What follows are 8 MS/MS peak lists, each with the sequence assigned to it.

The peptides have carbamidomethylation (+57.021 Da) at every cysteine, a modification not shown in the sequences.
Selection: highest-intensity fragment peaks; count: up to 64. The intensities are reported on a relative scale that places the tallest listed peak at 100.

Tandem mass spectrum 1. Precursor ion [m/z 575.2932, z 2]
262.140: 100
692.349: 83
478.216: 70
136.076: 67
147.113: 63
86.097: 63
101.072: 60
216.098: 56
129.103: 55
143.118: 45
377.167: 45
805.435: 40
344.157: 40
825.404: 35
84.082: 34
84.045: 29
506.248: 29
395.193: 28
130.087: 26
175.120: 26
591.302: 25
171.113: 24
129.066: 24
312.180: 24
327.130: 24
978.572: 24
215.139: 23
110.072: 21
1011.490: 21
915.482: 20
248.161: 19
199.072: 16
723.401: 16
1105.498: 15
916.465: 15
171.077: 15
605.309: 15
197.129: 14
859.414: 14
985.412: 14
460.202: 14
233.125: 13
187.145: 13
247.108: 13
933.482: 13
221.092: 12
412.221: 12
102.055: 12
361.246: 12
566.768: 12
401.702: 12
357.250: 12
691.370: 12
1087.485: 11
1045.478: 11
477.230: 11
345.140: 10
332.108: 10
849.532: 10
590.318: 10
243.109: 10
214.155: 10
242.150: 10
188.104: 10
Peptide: NPNTPGPDPIK
Certainty: probable
Alternatives: -
Calculated mass: 1148.5826 Da
Intensity explained: 16%
Protein match: ubiquitinyl hydrolase 1 (SMACR_08750, A0A8S9A009)
Peak annotations: y1 (147.113), imm. L/I (86.097), y1-H2O (129.103), imm. K-NH3 (84.082), y1-NH3 (130.087), y7 (723.401), y3 (357.250)

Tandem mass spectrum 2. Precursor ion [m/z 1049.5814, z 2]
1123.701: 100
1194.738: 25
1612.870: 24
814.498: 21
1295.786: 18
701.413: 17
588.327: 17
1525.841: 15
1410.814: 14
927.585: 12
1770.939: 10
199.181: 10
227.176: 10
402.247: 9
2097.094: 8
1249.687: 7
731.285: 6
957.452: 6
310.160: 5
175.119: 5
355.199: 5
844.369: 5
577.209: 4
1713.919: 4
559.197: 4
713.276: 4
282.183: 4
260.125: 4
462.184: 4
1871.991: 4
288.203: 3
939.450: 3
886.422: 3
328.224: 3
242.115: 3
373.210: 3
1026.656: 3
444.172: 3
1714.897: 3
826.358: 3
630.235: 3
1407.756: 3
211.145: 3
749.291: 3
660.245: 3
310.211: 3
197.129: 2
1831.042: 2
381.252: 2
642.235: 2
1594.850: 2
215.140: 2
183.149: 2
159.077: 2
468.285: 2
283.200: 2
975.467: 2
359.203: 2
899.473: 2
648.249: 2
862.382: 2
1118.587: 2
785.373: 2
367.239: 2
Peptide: LLTGTSDDTAPVILLWNLR
Certainty: secure
Alternatives: -
Calculated mass: 2097.1470 Da
Intensity explained: 79%
Protein match: Protein transport protein SEC31 (SMACR_06728, A0A8S8ZL78)
Peak annotations: y9 (1123.701), y10 (1194.738), y14 (1612.870), y6 (814.498), y11 (1295.786), y5 (701.413), y4 (588.327), y13 (1525.841), y12 (1410.814), y7 (927.585), y16 (1770.939), a2 (199.181), b2 (227.176), y3 (402.247), b10-H2O (957.452), y1 (175.119), y15 (1713.919), internal-TGT (260.125), y17 (1871.991), y2 (288.203), b9-H2O (886.422), b3 (328.224), internal-TGT-H2O (242.115), internal-LTGT (373.210), y8 (1026.656), b3-H2O (310.211), internal-PV (197.129), internal-APVI (381.252), y14-H2O (1594.850), internal-LT (215.140), internal-TG (159.077), b5-H2O (468.285), b10 (975.467), b8-H2O (785.373), b4-H2O (367.239)

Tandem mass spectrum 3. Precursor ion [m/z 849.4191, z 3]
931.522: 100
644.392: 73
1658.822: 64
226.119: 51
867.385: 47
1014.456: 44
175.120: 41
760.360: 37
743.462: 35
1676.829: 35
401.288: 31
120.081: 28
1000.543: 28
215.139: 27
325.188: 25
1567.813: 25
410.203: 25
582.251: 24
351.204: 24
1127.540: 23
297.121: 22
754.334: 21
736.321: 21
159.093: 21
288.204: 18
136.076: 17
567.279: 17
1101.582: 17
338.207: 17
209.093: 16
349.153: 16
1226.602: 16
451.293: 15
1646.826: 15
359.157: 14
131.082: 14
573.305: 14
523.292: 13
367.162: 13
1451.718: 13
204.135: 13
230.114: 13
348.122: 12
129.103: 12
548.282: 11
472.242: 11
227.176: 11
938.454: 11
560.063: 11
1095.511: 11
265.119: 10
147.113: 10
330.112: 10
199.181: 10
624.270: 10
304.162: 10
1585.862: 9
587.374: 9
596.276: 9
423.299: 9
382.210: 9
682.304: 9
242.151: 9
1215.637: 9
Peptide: MDTYITQELPQVLFGQDSEFGK
Certainty: probable
Alternatives: -
Calculated mass: 2545.2047 Da
Intensity explained: 30%
Protein match: S-formylglutathione hydrolase (SMACR_02251, A0A8S8ZJR2)
Peak annotations: y8 (867.385), y9 (1014.456), y15-NH3 (1676.829), imm. F (120.081), internal-PQV (325.188), y3 (351.204), y10 (1127.540), imm. Y (136.076), y5 (567.279), y11 (1226.602), internal-TQE (359.157), y13 (1451.718), y2 (204.135), b3 (348.122), y1-H2O (129.103), internal-ITQE (472.242), b9 (1095.511), y1 (147.113), b3-H2O (330.112), b5 (624.270), a5 (596.276), y6 (682.304)

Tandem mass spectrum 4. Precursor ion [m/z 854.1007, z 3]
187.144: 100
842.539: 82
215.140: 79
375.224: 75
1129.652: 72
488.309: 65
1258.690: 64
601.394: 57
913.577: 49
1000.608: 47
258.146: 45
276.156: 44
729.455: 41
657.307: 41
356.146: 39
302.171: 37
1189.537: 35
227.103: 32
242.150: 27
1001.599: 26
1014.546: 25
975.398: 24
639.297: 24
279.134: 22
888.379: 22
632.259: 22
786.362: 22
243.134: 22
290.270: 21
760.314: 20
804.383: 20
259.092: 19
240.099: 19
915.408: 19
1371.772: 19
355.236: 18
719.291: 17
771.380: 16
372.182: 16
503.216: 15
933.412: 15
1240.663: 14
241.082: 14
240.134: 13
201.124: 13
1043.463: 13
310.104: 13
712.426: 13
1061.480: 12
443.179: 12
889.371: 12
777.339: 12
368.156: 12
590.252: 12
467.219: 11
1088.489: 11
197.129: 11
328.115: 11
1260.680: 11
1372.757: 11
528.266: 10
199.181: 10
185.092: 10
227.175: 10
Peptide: TLSPEEFEQQLEESALQLLVEK
Certainty: secure
Alternatives: -
Calculated mass: 2559.2956 Da
Intensity explained: 81%
Protein match: RNA helicase (SMACR_07645, A0A8S8ZWU4)
Peak annotations: a2 (187.144), y7 (842.539), b2 (215.140), y3 (375.224), y10 (1129.652), y4 (488.309), y11 (1258.690), y5 (601.394), y8 (913.577), y9 (1000.608), y2-H2O (258.146), y2 (276.156), y6 (729.455), b6 (657.307), internal-PEE (356.146), b3 (302.171), b10 (1189.537), internal-PE (227.103), internal-QL (242.150), b6-H2O (639.297), internal-PEEFE (632.259), b7-H2O (786.362), internal-LE (243.134), internal-PEEFEQ (760.314), b7 (804.383), internal-EE (259.092), b8-H2O (915.408), y12 (1371.772), internal-LQL (355.236), internal-PEEF (503.216), b8 (933.412), y11-H2O (1240.663), internal-EE-H2O (241.082), internal-LS (201.124), b9-H2O (1043.463), y6-NH3 (712.426), b9 (1061.480), internal-SPEE (443.179), b2-H2O (197.129), b5 (528.266), internal-LL-CO (199.181), internal-SP (185.092), internal-LL (227.175)

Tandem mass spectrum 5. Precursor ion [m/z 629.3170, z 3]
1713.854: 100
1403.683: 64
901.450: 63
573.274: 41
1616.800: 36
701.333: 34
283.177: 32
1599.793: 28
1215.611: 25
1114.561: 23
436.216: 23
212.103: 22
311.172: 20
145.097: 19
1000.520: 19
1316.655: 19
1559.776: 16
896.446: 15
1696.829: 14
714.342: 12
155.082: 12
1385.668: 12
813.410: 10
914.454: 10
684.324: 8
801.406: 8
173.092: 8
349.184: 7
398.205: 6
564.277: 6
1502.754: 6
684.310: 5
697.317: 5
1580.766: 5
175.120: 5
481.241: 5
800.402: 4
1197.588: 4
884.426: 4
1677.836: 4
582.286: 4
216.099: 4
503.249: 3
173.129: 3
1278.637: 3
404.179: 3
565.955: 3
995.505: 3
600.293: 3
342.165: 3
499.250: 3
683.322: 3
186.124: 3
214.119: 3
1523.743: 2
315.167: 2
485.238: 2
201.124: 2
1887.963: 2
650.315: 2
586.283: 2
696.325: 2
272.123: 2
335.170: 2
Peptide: TAPGGVSTTNVTVQHSSSR
Certainty: secure
Alternatives: -
Calculated mass: 1884.9290 Da
Intensity explained: 78%
Protein match: Inorganic pyrophosphatase (SMACR_00229, A0A8S9A903)
Peak annotations: y17 (1713.854), y13 (1403.683), y8 (901.450), y5 (573.274), y16 (1616.800), y6 (701.333), y11 (1215.611), y10 (1114.561), y4 (436.216), internal-PGG (212.103), internal-PGGV (311.172), a2 (145.097), y9 (1000.520), y12 (1316.655), y15 (1559.776), y17-NH3 (1696.829), b2-H2O (155.082), y13-H2O (1385.668), b2 (173.092), y3 (349.184), internal-PGGVS (398.205), y14 (1502.754), y6-NH3 (684.310), y1 (175.120), y7 (800.402), y11-H2O (1197.588), y8-NH3 (884.426), internal-TN (216.099), internal-VT-CO (173.129), internal-STTN (404.179), y6-H2O^2+ (342.165), internal-PGGVST (499.250), y6-H2O (683.322), internal-NV-CO (186.124), internal-NV (214.119), internal-TNV (315.167), internal-VT (201.124), y12-NH3^2+ (650.315)

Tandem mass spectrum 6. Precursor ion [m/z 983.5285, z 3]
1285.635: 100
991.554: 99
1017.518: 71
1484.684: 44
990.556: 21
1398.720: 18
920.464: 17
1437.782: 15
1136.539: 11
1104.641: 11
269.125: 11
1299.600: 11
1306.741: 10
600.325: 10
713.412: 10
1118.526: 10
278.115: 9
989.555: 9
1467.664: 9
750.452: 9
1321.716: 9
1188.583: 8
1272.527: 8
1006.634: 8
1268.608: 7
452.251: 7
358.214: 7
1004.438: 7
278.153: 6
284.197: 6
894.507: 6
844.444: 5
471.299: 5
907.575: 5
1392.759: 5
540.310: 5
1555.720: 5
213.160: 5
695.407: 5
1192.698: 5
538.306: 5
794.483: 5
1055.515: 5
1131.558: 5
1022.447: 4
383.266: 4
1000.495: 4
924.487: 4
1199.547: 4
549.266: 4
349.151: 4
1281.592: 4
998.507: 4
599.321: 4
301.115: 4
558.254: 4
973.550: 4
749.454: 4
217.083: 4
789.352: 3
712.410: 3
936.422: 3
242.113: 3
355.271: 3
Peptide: LGLVGPGTVLVADNMILPGNPPYAEWVR
Certainty: secure
Alternatives: -
Calculated mass: 2947.5630 Da
Intensity explained: 44%
Protein match: catechol O-methyltransferase (SMACR_03043, A0A8S8ZNT0)
Peak annotations: y11 (1285.635), y8 (1017.518), y12 (1398.720), y7 (920.464), b15 (1437.782), internal-PGN (269.125), b14 (1306.741), y10 (1188.583), b11 (1006.634), y11-NH3 (1268.608), internal-MIL (358.214), b3 (284.197), internal-LV (213.160), b8 (695.407), b13 (1192.698), b9 (794.483), y9 (1131.558), b4 (383.266), y8-NH3 (1000.495), internal-ADN (301.115), internal-PPYAE (558.254), a4 (355.271)

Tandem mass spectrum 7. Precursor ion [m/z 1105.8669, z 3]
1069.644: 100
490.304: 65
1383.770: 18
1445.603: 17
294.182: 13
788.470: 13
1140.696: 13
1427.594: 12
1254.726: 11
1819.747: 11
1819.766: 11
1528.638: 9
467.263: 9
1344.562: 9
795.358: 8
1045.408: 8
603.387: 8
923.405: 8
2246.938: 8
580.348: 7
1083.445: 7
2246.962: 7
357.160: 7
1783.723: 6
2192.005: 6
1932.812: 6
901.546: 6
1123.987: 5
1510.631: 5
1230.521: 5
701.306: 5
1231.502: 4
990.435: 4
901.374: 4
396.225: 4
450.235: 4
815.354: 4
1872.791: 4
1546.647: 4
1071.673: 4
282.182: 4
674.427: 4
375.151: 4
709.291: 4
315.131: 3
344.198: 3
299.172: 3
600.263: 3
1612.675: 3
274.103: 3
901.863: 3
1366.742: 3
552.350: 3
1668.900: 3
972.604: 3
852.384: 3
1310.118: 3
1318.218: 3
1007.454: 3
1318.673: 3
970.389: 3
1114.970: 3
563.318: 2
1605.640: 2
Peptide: LTCPWHGACFNTTTGDIENAPALNALPVFK
Certainty: secure
Alternatives: -
Calculated mass: 3314.5853 Da
Intensity explained: 80%
Protein match: Rieske domain-containing protein (SMACR_09295, A0A8S9A1D5)
Peak annotations: y10 (1069.644), y4 (490.304), y13 (1383.770), b12 (1445.603), y2 (294.182), y7 (788.470), y11 (1140.696), b12-H2O (1427.594), y12 (1254.726), b16 (1819.747), b13-H2O (1528.638), internal-PALNA (467.263), b11 (1344.562), b6 (795.358), y5 (603.387), internal-PALNAL (580.348), b9 (1083.445), b20 (2246.962), b3-H2O (357.160), b17 (1932.812), y8 (901.546), b20^2+ (1123.987), b10 (1230.521), b16-H2O^2+ (901.374), internal-PALN (396.225), b14-H2O^2+ (815.354), b13 (1546.647), internal-PAL (282.182), y6 (674.427), internal-TTGD (375.151), internal-PWHGAC (709.291), internal-ENA (315.131), internal-PVF (344.198), internal-ALN (299.172), internal-TGD (274.103), b16-NH3^2+ (901.863), y13-NH3 (1366.742), y16 (1668.900), y9 (972.604), b7 (852.384), b20-H2O^2+ (1114.970)

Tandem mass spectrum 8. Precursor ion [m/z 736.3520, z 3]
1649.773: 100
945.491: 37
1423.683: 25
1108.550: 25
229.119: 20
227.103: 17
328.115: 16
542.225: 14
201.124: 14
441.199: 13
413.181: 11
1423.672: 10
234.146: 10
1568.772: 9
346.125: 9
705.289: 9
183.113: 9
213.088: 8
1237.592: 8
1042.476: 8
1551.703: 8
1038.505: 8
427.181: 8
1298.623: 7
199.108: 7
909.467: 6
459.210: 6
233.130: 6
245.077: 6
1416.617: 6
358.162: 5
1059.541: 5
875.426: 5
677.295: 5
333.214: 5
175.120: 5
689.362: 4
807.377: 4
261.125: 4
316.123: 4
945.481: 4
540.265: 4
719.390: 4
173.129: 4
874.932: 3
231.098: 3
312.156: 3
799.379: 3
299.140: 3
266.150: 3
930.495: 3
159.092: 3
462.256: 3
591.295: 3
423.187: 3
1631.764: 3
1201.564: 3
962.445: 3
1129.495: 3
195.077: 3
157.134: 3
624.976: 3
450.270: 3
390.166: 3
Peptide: LDETVPEWEYPEKEEVSK
Certainty: secure
Alternatives: -
Calculated mass: 2206.0318 Da
Intensity explained: 69%
Protein match: CRAL-TRIO domain-containing protein (SMACR_03703, A0A8S9A4I2)
Peak annotations: y13 (1649.773), y8 (945.491), y9 (1108.550), b2 (229.119), internal-PE (227.103), internal-DET-H2O (328.115), internal-PEWE (542.225), a2 (201.124), b4-H2O (441.199), internal-PEW (413.181), y11 (1423.672), y2 (234.146), internal-DET (346.125), internal-PEWEY (705.289), internal-ET-H2O (213.088), y10 (1237.592), internal-PE-CO (199.108), b4 (459.210), internal-YP-CO (233.130), internal-DE (245.077), b3 (358.162), y3 (333.214), internal-YP (261.125), b5-H2O (540.265), y6 (719.390), y14^2+ (874.932), internal-ET (231.098), imm. W (159.092), y4 (462.256), y5 (591.295), y13-H2O (1631.764), internal-EYP (390.166)

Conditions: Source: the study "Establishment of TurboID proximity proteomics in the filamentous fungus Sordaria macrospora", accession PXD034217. Biological source: Sordaria macrospora. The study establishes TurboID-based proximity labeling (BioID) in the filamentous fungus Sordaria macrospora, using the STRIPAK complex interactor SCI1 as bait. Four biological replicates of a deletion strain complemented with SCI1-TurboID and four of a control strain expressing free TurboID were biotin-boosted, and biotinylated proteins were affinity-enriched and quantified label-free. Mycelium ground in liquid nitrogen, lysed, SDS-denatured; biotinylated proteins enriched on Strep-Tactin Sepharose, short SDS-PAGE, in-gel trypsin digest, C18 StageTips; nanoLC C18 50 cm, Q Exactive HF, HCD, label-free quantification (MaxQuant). Protease for the digest: trypsin. The peptides were measured on Q Exactive HF. Where isotope peaks gave a fragment's charge, it was converted to its singly charged m/z.